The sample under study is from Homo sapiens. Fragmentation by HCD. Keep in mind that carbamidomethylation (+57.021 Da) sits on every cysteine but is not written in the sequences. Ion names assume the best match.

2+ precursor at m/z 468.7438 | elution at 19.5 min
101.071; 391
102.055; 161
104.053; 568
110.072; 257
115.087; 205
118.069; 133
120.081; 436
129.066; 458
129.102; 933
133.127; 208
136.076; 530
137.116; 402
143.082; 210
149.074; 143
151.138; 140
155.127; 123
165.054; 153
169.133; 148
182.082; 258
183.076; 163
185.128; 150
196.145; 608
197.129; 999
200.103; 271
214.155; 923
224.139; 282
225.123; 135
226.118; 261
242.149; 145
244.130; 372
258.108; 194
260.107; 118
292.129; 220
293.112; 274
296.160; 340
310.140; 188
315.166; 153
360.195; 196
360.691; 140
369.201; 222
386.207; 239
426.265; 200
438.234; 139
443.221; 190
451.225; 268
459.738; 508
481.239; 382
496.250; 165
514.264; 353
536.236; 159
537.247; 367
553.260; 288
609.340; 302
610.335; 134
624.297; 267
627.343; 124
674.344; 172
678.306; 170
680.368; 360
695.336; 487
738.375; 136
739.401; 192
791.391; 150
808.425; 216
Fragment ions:
182.08: y1 +Y
310.14: y2 +Q
438.23: y3 +K
553.26: y4 +D
624.30: y5 +A
695.34: y6 +A
808.43: y7 +I
242.15: b2 +QI
627.34: b6
292.13: y2-H2O
293.11: y2-NH3
536.24: y4-NH3
678.31: y6-NH3
791.39: y7-NH3
224.14: b2-H2O
225.12: b2-NH3
296.16: b3-NH3
481.24: b5-H2O
609.34: b6-H2O
738.38: b7-NH3
369.20: b7-H2O 2+
101.07: a1
214.16: a2
459.74: precursor-H2O 2+
258.11: internal AAD
315.17: internal ADK
443.22: internal ADKQ
136.08: Y immonium
ID: QIAADKQY
Conf.: firm, 99%
Modifications: none | Formula: C41H65N11O14 | Theoretical neutral mass: 935.4712 Da | Bonds covered: 7 of 7 | Source protein: ADP/ATP translocase 3 (SLC25A6, P12236) | Position in protein: 44-51